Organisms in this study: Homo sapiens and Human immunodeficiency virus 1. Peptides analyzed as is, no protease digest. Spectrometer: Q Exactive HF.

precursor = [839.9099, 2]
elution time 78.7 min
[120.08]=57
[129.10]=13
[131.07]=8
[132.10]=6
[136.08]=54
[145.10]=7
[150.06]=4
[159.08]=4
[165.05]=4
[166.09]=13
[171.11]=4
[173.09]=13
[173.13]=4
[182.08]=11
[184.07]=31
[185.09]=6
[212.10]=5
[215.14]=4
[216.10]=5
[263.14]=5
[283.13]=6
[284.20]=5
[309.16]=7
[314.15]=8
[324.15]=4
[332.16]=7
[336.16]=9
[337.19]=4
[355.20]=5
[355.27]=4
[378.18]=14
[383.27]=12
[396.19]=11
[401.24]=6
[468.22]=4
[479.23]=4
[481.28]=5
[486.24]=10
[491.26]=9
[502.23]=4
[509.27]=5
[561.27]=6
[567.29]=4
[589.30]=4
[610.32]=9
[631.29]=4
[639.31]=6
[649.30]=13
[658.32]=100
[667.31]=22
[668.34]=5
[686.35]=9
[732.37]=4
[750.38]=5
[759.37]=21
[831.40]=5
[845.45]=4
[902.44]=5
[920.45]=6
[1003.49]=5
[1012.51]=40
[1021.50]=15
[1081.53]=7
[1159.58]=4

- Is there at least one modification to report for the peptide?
  No.

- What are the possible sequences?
    TAYPSFPGVTPPNSIM, 99%

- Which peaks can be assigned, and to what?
  imm F (120.08), imm Y (136.08), a2 (145.10), y1 (150.06), b2 (173.09), PS internal (185.09), PN internal (212.10), y2 (263.14), PPN internal (309.16), y3-H2O (332.16), b3 (336.16), PGVT internal (355.20), PPNS internal (396.19), PSFPG internal (486.24), b5-H2O (502.23), PPNSI internal (509.27), y5 (561.27), a6 (639.31), b6-H2O (649.30), y6 (658.32), b6 (667.31), y7 (759.37), precursor-NH3++ (831.40), b9-H2O (902.44), b9 (920.45), b10-H2O (1003.49), y10 (1012.51), b10 (1021.50), y11 (1159.58)

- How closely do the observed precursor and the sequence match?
  The mass error is -1.2 ppm, as the calculated m/z is 839.9109.

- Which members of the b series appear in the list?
  b2, b3, b6, b9 and b10.